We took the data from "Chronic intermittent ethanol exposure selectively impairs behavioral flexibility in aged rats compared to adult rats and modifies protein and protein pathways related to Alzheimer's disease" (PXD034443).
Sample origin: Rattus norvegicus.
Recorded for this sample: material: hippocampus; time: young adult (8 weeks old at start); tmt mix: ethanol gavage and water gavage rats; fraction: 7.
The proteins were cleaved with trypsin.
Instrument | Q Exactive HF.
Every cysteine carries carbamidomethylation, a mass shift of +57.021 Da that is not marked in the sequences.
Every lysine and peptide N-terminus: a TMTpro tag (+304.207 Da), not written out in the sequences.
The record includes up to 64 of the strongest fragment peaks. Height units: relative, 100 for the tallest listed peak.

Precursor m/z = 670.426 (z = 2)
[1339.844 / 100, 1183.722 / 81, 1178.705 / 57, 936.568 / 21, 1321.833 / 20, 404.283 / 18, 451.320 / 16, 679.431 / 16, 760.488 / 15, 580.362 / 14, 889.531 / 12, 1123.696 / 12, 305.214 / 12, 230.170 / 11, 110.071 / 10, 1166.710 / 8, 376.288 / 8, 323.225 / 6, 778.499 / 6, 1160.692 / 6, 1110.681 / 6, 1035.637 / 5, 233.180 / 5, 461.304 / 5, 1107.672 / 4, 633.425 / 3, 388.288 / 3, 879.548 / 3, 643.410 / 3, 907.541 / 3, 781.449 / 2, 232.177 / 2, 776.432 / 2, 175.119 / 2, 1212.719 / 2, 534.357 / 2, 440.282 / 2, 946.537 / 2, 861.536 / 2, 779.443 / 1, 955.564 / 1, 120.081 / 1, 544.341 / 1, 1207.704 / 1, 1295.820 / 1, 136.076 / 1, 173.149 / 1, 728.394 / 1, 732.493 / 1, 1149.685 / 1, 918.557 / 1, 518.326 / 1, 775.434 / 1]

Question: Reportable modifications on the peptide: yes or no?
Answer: No modifications to list.

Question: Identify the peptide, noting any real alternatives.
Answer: VGTVVEK - almost certain

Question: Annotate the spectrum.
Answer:
ion	m/z
whole tag	305.214
a1	376.288
b1	404.283
y1	451.320
b2	461.304
a3	534.357
b3-H2O	544.341
y2	580.362
b4-H2O	643.410
y3	679.431
a5	732.493
b5	760.488
y4	778.499
y5-H2O	861.536
y5	879.548
b6	889.531
y6-H2O	918.557
y6	936.568
precursor	1339.844

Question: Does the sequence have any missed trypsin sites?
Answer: Missed cleavages: none.